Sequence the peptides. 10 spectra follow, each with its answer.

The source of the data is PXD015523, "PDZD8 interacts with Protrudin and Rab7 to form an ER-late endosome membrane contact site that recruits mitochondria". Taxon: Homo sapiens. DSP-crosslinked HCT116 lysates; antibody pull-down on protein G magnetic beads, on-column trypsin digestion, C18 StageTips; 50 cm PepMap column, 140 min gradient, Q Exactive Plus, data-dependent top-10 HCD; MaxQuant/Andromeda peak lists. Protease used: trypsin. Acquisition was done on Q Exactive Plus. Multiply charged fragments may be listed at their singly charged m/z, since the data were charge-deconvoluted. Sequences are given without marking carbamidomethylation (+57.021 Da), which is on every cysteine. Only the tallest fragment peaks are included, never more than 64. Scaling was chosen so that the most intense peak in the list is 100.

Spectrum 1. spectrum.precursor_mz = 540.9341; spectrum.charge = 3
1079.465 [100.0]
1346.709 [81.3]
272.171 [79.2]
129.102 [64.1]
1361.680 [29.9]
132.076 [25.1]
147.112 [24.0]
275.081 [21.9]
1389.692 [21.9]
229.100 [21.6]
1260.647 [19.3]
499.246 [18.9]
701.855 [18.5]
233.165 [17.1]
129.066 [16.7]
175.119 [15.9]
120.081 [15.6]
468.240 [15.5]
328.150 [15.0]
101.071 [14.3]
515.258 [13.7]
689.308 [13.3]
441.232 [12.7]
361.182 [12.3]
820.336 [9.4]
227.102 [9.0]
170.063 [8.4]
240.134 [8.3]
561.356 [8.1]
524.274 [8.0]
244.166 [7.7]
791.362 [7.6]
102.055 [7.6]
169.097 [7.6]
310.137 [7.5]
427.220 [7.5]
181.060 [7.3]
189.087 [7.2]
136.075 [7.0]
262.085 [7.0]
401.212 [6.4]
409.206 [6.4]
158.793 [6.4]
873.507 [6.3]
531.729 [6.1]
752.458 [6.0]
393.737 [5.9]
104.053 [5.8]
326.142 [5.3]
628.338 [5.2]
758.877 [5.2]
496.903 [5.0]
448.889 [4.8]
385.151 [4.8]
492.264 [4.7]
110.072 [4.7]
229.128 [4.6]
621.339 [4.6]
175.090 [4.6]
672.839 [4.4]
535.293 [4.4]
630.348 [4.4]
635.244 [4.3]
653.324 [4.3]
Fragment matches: y1 at 147.11; y5 at 561.36; y7++ at 393.74; y8 at 873.51; y11++ at 630.35; y12 at 1346.71; b2 at 275.08; y1-H2O at 129.10; y11-H2O++ at 621.34; imm. Q at 101.07; imm. E at 102.06
Sequences that fit: {"NCSEEKSPQTSILK": "90%"}
Monoisotopic mass: 1619.7825 Da | Mass error: -1.2 ppm | Matched intensity: 26% | Observed mass: 1619.780 Da | Stretches of unproven order: N1-C2, E4-K6, P8-Q9, T10-L13

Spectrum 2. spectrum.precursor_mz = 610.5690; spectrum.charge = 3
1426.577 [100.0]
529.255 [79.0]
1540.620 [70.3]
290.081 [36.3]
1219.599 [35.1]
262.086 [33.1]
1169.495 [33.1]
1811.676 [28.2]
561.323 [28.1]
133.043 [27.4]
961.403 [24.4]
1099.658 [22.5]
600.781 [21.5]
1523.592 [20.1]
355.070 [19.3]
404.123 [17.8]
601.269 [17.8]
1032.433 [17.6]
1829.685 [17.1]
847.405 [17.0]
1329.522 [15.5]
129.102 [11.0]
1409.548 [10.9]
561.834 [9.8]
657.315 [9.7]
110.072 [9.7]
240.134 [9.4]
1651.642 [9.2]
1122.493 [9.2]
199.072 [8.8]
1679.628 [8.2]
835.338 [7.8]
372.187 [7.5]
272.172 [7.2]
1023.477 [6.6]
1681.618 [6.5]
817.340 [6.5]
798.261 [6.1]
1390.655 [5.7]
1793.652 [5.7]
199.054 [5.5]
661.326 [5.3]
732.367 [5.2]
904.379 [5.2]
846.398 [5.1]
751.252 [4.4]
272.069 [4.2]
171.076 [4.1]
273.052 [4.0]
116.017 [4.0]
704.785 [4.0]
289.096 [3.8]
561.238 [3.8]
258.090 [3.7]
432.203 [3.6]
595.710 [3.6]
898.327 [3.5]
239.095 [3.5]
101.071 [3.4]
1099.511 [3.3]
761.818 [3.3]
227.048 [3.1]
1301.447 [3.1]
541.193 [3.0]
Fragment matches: y2 at 272.17; y3 at 432.20; y4 at 529.26; y5 at 657.32; y6 at 817.34; y7 at 904.38; y8 at 961.40; y9 at 1032.43; y10 at 1169.50; y11 at 1329.52; y12 at 1426.58; y13 at 1540.62; y14++ at 835.34; b2 at 290.08; b3 at 404.12; b6 at 798.26; b11 at 1301.45; y12-NH3 at 1409.55; y12-H2O++ at 704.79; y13-NH3 at 1523.59; y14-H2O at 1651.64; b2-H2O at 272.07; a1 at 133.04; a2 at 262.09; parent at 1829.69; int(PC) at 258.09; int(CQ) at 289.10; imm. Q at 101.07; imm. H at 110.07
Sequences that fit: {"CENPCHAGSCQPCPR": "99%"}
Monoisotopic mass: 1828.6862 Da | Mass error: -0.6 ppm | Matched intensity: 63% | Observed mass: 1828.685 Da | Stretches of unproven order: P14-R15

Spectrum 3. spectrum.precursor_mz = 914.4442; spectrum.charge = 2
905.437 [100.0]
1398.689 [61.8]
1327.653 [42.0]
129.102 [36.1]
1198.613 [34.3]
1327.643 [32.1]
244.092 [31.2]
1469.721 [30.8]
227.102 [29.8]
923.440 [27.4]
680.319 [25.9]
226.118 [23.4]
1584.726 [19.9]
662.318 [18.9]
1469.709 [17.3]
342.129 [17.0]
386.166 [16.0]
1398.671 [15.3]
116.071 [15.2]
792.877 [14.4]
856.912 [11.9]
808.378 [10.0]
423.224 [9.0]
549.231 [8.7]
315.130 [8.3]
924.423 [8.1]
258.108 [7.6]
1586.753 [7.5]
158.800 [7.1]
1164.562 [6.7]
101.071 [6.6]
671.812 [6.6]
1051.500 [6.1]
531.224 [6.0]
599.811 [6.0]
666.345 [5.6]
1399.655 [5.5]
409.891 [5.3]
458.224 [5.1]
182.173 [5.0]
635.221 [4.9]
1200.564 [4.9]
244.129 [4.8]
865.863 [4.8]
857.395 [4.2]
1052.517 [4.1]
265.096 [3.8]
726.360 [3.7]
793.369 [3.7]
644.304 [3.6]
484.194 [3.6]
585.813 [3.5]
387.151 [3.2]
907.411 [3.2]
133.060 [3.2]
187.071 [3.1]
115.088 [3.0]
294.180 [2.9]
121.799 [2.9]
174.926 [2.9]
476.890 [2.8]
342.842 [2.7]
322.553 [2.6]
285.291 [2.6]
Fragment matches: y1 at 116.07; y2 at 244.13; y9 at 923.44; b5 at 549.23; b6 at 662.32; b8 at 905.44; b11 at 1198.61; b11++ at 599.81; b12 at 1327.65; b13 at 1398.69; b14 at 1469.72; b15 at 1584.73; b15++ at 792.88; b16++ at 856.91; y2-H2O at 226.12; y2-NH3 at 227.10; y3-NH3 at 342.13; y8-H2O at 808.38; b3-H2O at 258.11; b5-H2O at 531.22; b6-H2O at 644.30; b14-H2O++ at 726.36; int(AD) at 187.07; int(DQ) at 244.09; int(PPV) at 294.18; int(ADQ) at 315.13; int(AADQ) at 386.17; int(EAAD) at 387.15; int(PPVE) at 423.22; imm. Q at 101.07
Sequences that fit: {"STSCLLKDPPVEAADQP": "99%"}
Monoisotopic mass: 1826.8720 Da | Mass error: +1.0 ppm | Matched intensity: 69% | Observed mass: 1826.874 Da | Stretches of unproven order: S1-L5, K7-D8, P9-V11

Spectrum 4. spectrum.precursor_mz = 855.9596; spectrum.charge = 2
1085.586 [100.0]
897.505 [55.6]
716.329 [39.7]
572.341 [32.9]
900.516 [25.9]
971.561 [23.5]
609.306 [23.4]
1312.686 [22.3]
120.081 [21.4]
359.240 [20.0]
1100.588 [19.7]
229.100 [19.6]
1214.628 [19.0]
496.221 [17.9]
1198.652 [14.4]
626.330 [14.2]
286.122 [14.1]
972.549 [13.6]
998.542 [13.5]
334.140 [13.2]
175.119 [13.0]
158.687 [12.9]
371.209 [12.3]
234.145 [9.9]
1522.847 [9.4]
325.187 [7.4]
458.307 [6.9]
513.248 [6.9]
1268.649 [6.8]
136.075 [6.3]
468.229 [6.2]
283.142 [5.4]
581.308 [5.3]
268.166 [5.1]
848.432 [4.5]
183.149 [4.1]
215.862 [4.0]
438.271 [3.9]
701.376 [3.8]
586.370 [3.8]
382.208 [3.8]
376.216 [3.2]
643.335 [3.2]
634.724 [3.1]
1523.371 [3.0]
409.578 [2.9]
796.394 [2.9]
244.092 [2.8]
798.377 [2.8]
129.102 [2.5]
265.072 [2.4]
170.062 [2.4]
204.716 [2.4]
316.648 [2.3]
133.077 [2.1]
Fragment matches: y2 at 234.15; y4 at 376.22; y6 at 572.34; y7 at 701.38; y9 at 897.51; y10 at 998.54; y11 at 1085.59; y12 at 1198.65; y13 at 1312.69; y15 at 1522.85; b3 at 286.12; b5 at 513.25; b6 at 626.33; y1-H2O at 129.10; b5-NH3 at 496.22; b6-NH3 at 609.31; b8-H2O at 796.39; int(GPL) at 268.17; int(PLN) at 325.19; int(GPLN) at 382.21; int(PLNI) at 438.27
Sequences that fit: {"MGPLNISTPVEPVAASK": "99%"}
Monoisotopic mass: 1709.9022 Da | Mass error: +1.4 ppm | Matched intensity: 52% | Observed mass: 1709.905 Da | Stretches of unproven order: M1-G2, P9-V10, P12-V13, S16-K17

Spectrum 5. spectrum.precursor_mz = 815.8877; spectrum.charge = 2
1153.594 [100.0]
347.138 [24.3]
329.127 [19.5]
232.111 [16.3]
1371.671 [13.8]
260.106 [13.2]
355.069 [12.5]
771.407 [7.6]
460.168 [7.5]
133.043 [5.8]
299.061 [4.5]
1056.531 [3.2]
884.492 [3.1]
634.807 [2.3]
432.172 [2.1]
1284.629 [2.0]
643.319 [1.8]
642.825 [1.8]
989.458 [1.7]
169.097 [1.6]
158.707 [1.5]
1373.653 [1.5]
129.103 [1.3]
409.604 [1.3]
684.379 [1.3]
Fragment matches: y7 at 684.38; y8 at 771.41; y9 at 884.49; y11 at 1056.53; y12 at 1153.59; y13 at 1284.63; y13++ at 642.83; y14 at 1371.67; b2 at 260.11; b3 at 347.14; b3-H2O at 329.13; b4-H2O at 460.17; a1 at 133.04; a2 at 232.11
Sequences that fit: {"CVSMPGDISGLQGGPR": "90%"}
Monoisotopic mass: 1629.7603 Da | Mass error: +0.3 ppm | Matched intensity: 87% | Observed mass: 1629.761 Da | Stretches of unproven order: C1-V2, G6-D7, G10-R16

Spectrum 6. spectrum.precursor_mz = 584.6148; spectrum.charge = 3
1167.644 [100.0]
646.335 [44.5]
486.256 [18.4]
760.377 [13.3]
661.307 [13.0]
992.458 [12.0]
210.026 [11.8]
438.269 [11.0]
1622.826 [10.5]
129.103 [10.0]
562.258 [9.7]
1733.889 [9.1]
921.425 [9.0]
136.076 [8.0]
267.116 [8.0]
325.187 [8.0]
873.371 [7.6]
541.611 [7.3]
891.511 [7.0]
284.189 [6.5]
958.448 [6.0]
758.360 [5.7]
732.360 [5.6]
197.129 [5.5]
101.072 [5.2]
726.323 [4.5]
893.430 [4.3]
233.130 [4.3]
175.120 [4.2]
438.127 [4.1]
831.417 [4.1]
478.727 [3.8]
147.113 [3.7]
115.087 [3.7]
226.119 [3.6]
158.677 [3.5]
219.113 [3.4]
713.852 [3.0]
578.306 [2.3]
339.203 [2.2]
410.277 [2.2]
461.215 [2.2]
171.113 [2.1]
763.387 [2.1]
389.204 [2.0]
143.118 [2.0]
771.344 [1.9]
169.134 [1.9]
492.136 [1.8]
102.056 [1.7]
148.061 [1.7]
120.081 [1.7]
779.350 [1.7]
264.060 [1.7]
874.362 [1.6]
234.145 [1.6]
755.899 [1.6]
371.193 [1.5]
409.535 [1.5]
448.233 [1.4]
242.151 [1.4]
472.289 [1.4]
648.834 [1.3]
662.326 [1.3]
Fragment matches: y1 at 175.12; y5 at 661.31; y6 at 760.38; y7 at 831.42; b8 at 921.43; b8++ at 461.22; b9 at 992.46; b6-H2O at 646.34; a8 at 893.43; imm. Q at 101.07
Sequences that fit: {"LHTQPSCPAVCQPTR": "85%", "anything else": "15%"}
Monoisotopic mass: 1750.8243 Da | Mass error: -1.0 ppm | Matched intensity: 25% | Observed mass: 1750.823 Da | Stretches of unproven order: L1-P8, C11-T14

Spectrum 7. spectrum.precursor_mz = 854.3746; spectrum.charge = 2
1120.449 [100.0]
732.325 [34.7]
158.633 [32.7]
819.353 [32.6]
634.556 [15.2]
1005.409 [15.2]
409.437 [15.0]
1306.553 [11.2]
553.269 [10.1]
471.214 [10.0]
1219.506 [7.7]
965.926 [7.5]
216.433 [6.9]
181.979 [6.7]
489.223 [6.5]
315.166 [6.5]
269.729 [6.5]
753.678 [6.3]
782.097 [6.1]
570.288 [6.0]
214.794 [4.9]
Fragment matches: y7 at 732.33; y8 at 819.35; y10 at 1005.41; y11 at 1120.45; y12 at 1219.51; y13 at 1306.55; b5 at 489.22; b5-H2O at 471.21; b6-H2O at 570.29; int(SIN) at 315.17
Sequences that fit: {"SSINSVDGESPNGSSDR": "90%"}
Monoisotopic mass: 1706.7343 Da | Mass error: +0.2 ppm | Matched intensity: 66% | Observed mass: 1706.735 Da | Stretches of unproven order: S1-N4, G8-E9, P11-R17

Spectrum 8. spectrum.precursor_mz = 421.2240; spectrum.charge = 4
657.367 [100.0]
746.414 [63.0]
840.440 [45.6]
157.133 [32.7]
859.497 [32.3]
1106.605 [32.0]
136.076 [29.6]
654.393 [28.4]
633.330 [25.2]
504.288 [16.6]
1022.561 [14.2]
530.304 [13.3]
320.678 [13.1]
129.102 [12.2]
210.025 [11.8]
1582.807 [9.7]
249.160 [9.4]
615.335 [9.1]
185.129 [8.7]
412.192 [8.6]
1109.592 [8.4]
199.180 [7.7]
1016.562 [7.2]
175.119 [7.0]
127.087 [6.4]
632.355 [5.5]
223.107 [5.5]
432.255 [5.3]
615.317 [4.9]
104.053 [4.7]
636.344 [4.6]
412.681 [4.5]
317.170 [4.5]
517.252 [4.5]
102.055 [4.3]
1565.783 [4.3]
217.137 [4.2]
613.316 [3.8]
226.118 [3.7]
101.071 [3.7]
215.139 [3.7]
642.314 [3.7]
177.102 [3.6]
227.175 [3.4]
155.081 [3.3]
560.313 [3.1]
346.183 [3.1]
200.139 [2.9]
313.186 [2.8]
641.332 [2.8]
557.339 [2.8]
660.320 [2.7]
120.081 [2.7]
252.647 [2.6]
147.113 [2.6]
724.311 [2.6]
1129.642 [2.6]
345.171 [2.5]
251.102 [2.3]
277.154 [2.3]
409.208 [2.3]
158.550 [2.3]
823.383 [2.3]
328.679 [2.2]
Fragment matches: y1 at 147.11; y4 at 504.29; y4++ at 252.65; y5 at 633.33; y5++ at 317.17; y6 at 746.41; y7 at 859.50; y8 at 1022.56; y9 at 1109.59; y13 at 1582.81; b6 at 660.32; b7 at 823.38; b7++ at 412.19; y1-H2O at 129.10; y5-H2O at 615.32; y13-NH3 at 1565.78; b6-H2O at 642.31; imm. E at 102.06; imm. Y at 136.08
Sequences that fit: {"VKEESSYILESNRK": "99%"}
Monoisotopic mass: 1680.8683 Da | Mass error: -0.8 ppm | Matched intensity: 37% | Observed mass: 1680.867 Da | Stretches of unproven order: K2-S5, S11-R13

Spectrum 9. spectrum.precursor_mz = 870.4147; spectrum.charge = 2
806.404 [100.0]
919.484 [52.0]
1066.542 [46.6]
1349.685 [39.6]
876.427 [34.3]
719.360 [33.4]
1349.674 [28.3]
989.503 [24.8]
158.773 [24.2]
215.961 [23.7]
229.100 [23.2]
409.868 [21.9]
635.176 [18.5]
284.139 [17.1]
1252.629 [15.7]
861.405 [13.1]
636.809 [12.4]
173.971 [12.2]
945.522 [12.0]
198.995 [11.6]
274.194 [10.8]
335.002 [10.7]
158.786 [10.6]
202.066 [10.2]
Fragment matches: y7 at 719.36; y8 at 806.40; y9 at 919.48; y10 at 1066.54; y11 at 1252.63; y12 at 1349.69; parent-H2O++ at 861.41; int(PW) at 284.14
Sequences that fit: {"TSDSPWFLSGSETLGR": "90%"}
Monoisotopic mass: 1738.8162 Da | Mass error: -0.8 ppm | Matched intensity: 52% | Observed mass: 1738.815 Da | Stretches of unproven order: T1-S4, G10-R16

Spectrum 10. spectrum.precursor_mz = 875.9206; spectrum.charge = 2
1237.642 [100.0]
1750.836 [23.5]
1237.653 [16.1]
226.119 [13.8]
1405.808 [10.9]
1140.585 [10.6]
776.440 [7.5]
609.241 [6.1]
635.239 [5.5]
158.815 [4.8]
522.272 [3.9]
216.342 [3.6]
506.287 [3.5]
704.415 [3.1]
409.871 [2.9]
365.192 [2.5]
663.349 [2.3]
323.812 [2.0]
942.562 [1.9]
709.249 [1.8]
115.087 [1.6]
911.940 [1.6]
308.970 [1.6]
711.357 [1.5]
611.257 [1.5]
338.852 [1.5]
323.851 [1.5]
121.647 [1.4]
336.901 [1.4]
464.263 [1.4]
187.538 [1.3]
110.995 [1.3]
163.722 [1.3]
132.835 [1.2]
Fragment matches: y4 at 506.29; y10++ at 522.27; y11 at 1140.59; y12 at 1237.64; b5 at 611.26; parent at 1750.84; int(PQ) at 226.12
Sequences that fit: {"[Acetyl]-MDPQPPPPAQGSPPHR": "90%"}
Monoisotopic mass: 1749.8257 Da | Mass error: +0.5 ppm | Matched intensity: 64% | Observed mass: 1749.827 Da | Stretches of unproven order: M1-Q4, P7-S12, P13-R16